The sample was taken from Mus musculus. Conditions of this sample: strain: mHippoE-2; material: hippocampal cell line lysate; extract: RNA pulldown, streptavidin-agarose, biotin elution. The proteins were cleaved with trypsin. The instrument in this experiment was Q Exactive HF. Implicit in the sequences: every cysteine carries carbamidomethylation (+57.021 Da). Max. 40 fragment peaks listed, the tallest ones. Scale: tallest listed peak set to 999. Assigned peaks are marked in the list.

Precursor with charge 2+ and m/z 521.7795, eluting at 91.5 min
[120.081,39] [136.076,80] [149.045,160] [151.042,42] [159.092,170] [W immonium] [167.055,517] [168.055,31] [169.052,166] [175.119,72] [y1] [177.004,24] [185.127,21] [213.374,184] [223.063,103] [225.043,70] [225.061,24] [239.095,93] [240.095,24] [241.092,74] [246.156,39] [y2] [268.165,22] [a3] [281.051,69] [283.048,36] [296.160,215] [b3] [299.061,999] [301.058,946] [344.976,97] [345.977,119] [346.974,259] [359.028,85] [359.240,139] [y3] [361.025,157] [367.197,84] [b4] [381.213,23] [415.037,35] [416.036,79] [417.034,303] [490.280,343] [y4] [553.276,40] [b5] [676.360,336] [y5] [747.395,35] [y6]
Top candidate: (pyro)-QALAWMIAR
Reliability: 99%
Calculated mass: 1041.5430 Da | Bond coverage: 6 of 8 | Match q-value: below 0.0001